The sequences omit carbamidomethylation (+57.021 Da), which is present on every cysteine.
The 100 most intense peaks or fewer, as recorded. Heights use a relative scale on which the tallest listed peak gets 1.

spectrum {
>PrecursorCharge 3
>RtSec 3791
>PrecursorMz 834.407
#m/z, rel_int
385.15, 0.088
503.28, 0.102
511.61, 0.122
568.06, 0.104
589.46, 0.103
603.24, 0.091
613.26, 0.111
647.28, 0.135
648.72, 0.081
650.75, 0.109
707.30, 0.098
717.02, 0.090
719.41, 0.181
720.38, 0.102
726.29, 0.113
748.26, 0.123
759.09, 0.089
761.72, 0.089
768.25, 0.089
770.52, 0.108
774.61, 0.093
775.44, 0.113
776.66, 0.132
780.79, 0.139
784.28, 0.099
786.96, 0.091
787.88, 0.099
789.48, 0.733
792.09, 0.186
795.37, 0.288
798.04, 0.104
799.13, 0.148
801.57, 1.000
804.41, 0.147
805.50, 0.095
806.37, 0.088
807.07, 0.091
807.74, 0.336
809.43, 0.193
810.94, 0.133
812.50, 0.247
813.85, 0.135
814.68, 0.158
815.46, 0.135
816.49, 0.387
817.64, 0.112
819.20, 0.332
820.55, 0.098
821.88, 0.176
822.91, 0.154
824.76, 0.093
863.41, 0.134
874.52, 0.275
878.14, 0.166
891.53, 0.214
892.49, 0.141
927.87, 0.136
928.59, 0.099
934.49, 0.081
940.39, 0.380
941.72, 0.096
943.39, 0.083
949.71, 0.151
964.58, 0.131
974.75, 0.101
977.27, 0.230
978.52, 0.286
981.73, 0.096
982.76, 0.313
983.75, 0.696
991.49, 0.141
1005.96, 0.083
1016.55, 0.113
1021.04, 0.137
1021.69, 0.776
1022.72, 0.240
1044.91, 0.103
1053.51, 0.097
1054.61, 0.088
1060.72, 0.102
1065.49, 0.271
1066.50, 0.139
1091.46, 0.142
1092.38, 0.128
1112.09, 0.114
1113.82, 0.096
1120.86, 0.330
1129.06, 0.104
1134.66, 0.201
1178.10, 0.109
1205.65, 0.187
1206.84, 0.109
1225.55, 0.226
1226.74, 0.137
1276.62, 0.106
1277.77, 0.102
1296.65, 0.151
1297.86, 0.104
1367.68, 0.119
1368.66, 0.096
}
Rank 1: VRFEDGAVFLAACSSGDTDEVKK - almost certain, 99%
Molecular formula: C107H169N29O38S
Monoisotopic mass: 2500.1904 Da
Bonds covered: 14 of 22
From protein: Protein phosphatase 1 regulatory subunit 12B (Ppp1r12b, Q8BG95)
Taxon: Mus musculus
Stretches of unproven order: R2-D5, G6-A7, G16-D17, T18-D19, E20-K22
Interpreted peaks:
y4	503.28
b10++	568.06
b5	647.28
y6	719.41
y6 13C	720.38
b7	775.44
y22+++	801.57
y15++	814.68
y7-H2O	816.49
y7-H2O 13C	817.64
b8	874.52
y8	891.53
y8 13C	892.49
y9	978.52
b9	1021.69
b9 13C	1022.72
y10	1065.49
y10 13C	1066.50
b10	1134.66
b22++	1178.10
b11	1205.65
b11 13C	1206.84
y11	1225.55
y11 13C	1226.74
b12	1276.62
b12 13C	1277.77
y12	1296.65
y13	1367.68
y13 13C	1368.66

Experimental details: The sample was obtained from Mus musculus. Protease used: trypsin. Tandem mass spectra were obtained on LTQ Orbitrap Elite by means of CID fragmentation. The fragment scans are low resolution (about ±0.5 m/z).